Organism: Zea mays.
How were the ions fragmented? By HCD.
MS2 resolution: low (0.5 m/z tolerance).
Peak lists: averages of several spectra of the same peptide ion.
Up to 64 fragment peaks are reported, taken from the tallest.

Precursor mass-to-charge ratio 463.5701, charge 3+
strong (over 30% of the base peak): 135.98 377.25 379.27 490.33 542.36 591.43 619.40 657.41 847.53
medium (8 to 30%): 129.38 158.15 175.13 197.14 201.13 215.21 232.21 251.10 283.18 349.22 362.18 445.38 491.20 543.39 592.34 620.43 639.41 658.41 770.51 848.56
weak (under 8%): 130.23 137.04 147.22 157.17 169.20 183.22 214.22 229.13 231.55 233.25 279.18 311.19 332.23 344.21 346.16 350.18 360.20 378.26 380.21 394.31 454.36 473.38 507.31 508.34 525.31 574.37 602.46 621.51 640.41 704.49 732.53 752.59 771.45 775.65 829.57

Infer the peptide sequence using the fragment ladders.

Precursor neutral mass is 1387.688 Da (m/z 463.5701, charge state 3+).

Series: y; read from: C-terminus; start: water plus a proton (19.018):
y1 175.13: +156.11 = R
y2 232.21: +57.08 = G
y3 379.27: +147.06 = F
y4 542.36: +163.09 = Y
y5 657.41: +115.05 = D
y6 770.51: +113.10 = L/I
Delta (MH+ - last y): 618.19 = an unresolved gap

b-ion series, N-terminus onward, starting at 1.007 (a proton):
b ion 377.25: +376.24 = an unresolved gap
b ion 490.33: +113.08 = L/I
b ion 619.40: +129.07 = E
b ion 732.53: +113.13 = L/I
b ion 847.53: +115.00 = D

So far the sequence reads [gap 376.24]LELDYFGR, with masses in place of the unread parts. Each L may be isoleucine.

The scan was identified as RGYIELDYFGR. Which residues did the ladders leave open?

Gap 376.24 -> RGY (376.186)
Peptide mass: 1387.688 Da (calculated).

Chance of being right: 99%
Explained peaks: b5 at 619.40 | y4 at 542.36 | y5 at 657.41 | imm. Y at 135.98 | b4 at 490.33 | y3 at 379.27 | b3 at 377.25 | b7 at 847.53 | b5 M+1 at 620.43 | y6 at 770.51 | y1 at 175.13 | y2 at 232.21 | a3 at 349.22 | y5 M+1 at 658.41 | y4 M+1 at 543.39 | b2-NH3 at 197.14 | y3-NH3 at 362.18 | y2-NH3 at 215.21 | y1-NH3 at 158.15 | b4 M+1 at 491.20 | b7 M+1 at 848.56 | y3 M+1 at 380.21 | b6 at 732.53 | y1-H2O at 157.17 | y4-NH3 at 525.31 | b3-NH3 at 360.20 | b3 M+1 at 378.26 | y6 M+1 at 771.45 | b4-NH3 at 473.38